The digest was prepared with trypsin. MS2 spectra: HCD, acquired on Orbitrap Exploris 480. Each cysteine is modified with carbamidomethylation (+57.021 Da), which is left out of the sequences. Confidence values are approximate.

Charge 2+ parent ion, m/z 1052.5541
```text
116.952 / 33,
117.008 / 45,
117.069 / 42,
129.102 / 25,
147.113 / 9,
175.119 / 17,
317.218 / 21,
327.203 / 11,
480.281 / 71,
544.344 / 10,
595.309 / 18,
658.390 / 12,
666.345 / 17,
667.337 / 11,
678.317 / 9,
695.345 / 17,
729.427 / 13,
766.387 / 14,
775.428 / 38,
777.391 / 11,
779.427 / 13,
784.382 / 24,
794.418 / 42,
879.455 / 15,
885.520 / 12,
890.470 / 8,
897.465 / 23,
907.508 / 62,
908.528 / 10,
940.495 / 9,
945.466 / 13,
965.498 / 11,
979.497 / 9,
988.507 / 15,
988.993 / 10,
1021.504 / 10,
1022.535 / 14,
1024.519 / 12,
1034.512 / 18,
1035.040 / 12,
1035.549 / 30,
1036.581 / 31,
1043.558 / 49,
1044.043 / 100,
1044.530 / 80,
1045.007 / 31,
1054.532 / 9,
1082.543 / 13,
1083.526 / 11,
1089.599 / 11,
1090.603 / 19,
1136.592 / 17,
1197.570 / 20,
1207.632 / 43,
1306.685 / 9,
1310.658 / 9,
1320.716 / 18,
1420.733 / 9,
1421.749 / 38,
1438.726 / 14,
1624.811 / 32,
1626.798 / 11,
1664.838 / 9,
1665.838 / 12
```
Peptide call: [Gln->pyro-Glu]-QIGTGDKTIANDKLADYGLK 0.99
Chemical formula: C92H150N24O32 | Explained intensity: 42% | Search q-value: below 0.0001 | Residues the ladder does not order: Q1-I2, G3-D6, G18-L19
Explained peaks:
1044.04  parent-NH3++
480.28  y4+
1207.63  y11+
1421.75  y13+
775.43  y14++
1624.81  b16+
129.10  y1-H2O+
784.38  b8+
897.47  b9+
317.22  y3+
1197.57  b12+
1320.72  y12+
595.31  y5+
666.35  y6+
1136.59  y10+
879.46  b9-H2O+
988.51  y19-NH3++
779.43  y7+
1082.54  b11+
979.50  b19++
1420.73  b14-H2O+
147.11  y1+
940.50  y18++